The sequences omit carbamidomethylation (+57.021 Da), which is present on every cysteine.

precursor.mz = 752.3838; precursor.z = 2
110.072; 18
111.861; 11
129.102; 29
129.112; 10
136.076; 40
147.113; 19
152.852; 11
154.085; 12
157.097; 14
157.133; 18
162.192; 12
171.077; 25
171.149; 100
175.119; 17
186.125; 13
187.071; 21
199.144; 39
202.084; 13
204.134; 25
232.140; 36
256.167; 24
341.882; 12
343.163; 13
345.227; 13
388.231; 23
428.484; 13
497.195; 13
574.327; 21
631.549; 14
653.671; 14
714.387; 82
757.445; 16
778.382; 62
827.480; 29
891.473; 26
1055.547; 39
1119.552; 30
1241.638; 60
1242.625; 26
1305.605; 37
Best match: VVGEGGNLGM(ox)TQLGR (prob. 99%)
Mods: oxidation on M10
Formula: C61H106N20O22S
Mass error: +1.3 ppm
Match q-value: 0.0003
Precursor neutral mass: 1502.753 Da
Order taken from the database: G5-N7, G9-M10, T11-Q12
What each peak is:
  129.11 Imm-R
  171.15 a2
  175.12 y1
  199.14 b2
  232.14 y2
  256.17 b3
  343.16 int VGEG
  345.23 y3
  574.33 y5
  714.39 y7-CH4SO
  778.38 y7
  891.47 y8
  1119.55 y11
  1305.61 y13

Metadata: enzyme=trypsin. Instrument = Q Exactive; fragmentation = HCD.